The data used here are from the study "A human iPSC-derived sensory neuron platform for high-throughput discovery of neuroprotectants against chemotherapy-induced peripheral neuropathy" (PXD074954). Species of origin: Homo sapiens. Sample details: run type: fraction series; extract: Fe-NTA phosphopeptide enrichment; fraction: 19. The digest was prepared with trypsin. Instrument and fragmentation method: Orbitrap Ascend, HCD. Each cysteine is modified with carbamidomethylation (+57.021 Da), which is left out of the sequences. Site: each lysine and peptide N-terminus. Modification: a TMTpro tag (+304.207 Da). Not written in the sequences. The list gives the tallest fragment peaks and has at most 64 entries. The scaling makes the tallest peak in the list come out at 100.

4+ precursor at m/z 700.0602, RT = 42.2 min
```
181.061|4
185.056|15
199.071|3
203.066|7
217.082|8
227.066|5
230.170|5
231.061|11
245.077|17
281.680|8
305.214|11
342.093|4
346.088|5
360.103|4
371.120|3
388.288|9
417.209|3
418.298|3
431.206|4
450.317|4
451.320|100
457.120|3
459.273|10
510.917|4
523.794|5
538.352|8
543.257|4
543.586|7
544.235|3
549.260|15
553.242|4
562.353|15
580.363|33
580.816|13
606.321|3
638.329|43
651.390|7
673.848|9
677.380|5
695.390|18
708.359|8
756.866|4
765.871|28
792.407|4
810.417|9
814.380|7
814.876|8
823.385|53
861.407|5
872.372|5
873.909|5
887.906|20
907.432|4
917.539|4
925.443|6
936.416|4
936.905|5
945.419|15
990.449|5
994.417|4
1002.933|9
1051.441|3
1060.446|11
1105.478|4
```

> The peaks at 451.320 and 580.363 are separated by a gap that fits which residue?
Observed difference: 129.043. Matching residue: glutamate (E). Residue mass: 129.043.

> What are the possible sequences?
LVREDENDAS(ph)DDEDDDEK [high, 99%]

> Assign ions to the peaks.
451.320 [y1], 823.385 [b12-H3PO4++], 638.329 [b8++], 580.363 [y2], 765.871 [b11-H3PO4++], 887.906 [b13-H3PO4++], 695.390 [y3], 245.077 [internal-ED], 562.353 [y2-H2O], 945.419 [b14-H3PO4++], 580.816 [b7++], 305.214 [cleaved tag], 231.061 [internal-DD], 1060.446 [b16-H3PO4++], 459.273 [b5++], 673.848 [b9++], 1002.933 [b15-H3PO4++], 810.417 [y4], 217.082 [internal-ED-CO], 281.680 [y2-H2O++], 708.359 [b10-H3PO4++], 203.066 [internal-DD-CO], 925.443 [y5], 523.794 [b6++], 227.066 [internal-ED-H2O], 346.088 [internal-DDD], 872.372 [b12++], 677.380 [y3-H2O], 342.093 [internal-DDE-H2O], 360.103 [internal-DDE], 792.407 [y4-H2O], 907.432 [y5-H2O], 994.417 [b14++], 917.539 [b5], 418.298 [b1]

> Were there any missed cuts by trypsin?
The sequence shows 1: after R3.

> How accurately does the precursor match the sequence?
Computed m/z 700.0600, giving +0.3 ppm error.

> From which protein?
PAX3- and PAX7-binding protein 1 (PAXBP1, Q9Y5B6), residues 253 to 270.